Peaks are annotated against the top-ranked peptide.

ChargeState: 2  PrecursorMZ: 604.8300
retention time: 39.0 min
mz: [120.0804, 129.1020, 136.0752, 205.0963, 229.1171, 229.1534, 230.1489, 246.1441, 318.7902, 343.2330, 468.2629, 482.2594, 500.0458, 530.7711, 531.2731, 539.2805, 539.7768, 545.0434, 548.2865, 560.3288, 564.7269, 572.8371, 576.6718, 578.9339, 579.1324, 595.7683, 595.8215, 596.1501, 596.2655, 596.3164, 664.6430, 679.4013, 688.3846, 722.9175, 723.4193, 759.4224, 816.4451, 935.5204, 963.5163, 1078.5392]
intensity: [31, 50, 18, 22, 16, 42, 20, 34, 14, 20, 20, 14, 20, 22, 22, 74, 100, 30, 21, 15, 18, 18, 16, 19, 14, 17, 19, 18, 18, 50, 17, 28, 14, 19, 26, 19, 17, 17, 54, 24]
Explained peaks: 120.08 (imm. F) | 229.12 (y(2)-NH3) | 246.14 (y(2)) | 482.26 (b(8)^2) | 530.77 (b(9)-NH3^2) | 531.27 (b(9)-NH3^2 13C) | 539.28 (b(9)^2) | 560.33 (b(4)) | 595.82 (precursor-H2O^2) | 596.32 (precursor-NH3^2) | 688.38 (b(5)) | 759.42 (b(6)) | 816.45 (b(7)) | 935.52 (a(8)) | 963.52 (b(8))
Best candidate: KRFQQAGFNL
Match probability: 99%
Modifications: none
Explained intensity: 40%
Cleavages seen: 6 of 9
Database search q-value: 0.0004
From protein: Ubiquitin carboxyl-terminal hydrolase 16 (USP16, Q9Y5T5)
Location: 698-707
Measured neutral mass: 1207.645 Da
Stretches of unproven order: K1-Q4

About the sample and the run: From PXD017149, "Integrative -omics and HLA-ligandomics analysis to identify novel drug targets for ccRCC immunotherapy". Sample organism: Homo sapiens. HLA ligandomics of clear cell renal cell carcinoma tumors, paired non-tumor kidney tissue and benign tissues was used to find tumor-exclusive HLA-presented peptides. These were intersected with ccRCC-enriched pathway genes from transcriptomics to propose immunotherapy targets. Sample conditions: material: tumor tissue; clinical group: clear cell renal cell carcinoma; extract: HLA class I peptides (W6/32 immunoprecipitation). Protease: none. Measured on LTQ Orbitrap (HCD).